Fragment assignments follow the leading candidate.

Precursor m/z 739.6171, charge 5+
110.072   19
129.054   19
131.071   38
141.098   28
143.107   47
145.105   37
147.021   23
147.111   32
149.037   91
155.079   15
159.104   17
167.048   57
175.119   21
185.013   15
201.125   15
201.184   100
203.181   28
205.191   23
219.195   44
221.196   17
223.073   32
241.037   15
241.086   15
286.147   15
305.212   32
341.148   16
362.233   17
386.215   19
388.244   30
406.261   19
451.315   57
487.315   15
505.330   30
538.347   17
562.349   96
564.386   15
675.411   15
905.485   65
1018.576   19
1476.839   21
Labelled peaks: 562.349 -> b3 | 905.485 -> b6 | 451.315 -> y1 | 305.212 -> intact tag | 505.330 -> b2 | 406.261 -> b1 | 1018.576 -> b7 | 487.315 -> b2-H2O
Top hit: (itraq8)-TVGIDDLTGEPLIQREDDK(itraq8)PETVIK(itraq8)
Estimated confidence: 90%
Theoretical neutral mass: 3693.0604 Da
Mass error: -3.1 ppm
Matched intensity: 27%
Bonds covered: 6 of 24
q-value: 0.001
Protein's organism: Homo sapiens
Neutral mass: 3693.049 Da
Order not fixed by the main ion series: I4-D6, T8-I24

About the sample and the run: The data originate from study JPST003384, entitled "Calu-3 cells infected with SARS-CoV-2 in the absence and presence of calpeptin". Biological source: Homo sapiens. Conditions of this sample: strain: Calu-3; material: cells. The peptides result from digestion with trypsin. What were the spectra measured on? TripleTOF 5600.